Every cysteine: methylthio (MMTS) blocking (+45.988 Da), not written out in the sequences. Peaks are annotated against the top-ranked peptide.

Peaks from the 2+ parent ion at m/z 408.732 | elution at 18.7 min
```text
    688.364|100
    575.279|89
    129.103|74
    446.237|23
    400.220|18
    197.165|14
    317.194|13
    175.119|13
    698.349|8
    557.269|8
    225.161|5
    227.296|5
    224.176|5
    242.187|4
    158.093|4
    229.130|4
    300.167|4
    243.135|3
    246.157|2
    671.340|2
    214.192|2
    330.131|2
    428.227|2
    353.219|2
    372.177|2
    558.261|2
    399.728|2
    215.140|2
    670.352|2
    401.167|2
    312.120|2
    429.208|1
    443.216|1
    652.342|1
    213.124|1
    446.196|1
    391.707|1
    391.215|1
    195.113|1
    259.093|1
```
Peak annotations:
158.093 y1-NH3
175.119 y1
214.192 a2
215.140 int(IE-CO)
224.176 b2-H2O
225.161 b2-NH3
229.130 y2-NH3
242.187 b2
243.135 int(IE)
246.157 y2
259.093 int(EE)
300.167 y3-NH3
312.120 int(EEA-H2O)
317.194 y3
330.131 int(EEA)
353.219 b3-H2O
372.177 int(IEE)
399.728 p-H2O²⁺
400.220 p-NH3²⁺
401.167 int(EEAA)
428.227 y4-H2O
429.208 y4-NH3
443.216 int(IEEA)
446.237 y4
557.269 y5-H2O
575.279 y5
670.352 y6-H2O
671.340 y6-NH3
688.364 y6
Match: KIEEAAR
Conf.: 99%
Not ruled out: -
Modifications: none
Theoretical neutral mass: 815.4501 Da
Backbone bonds with an ion: 6 of 6
Measured neutral mass: 815.449 Da

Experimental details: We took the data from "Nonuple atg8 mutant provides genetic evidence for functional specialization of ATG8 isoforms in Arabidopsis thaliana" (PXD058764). The sample originates from Arabidopsis thaliana. Sample conditions: strain: Col-0; material: seedlings, 7-day-old; extract: streptavidin pull-down of biotinylated proteins, on-bead trypsin digest. Peptides were produced with trypsin as the protease. The instrument was Orbitrap Exploris 480, and the fragmentation method was HCD.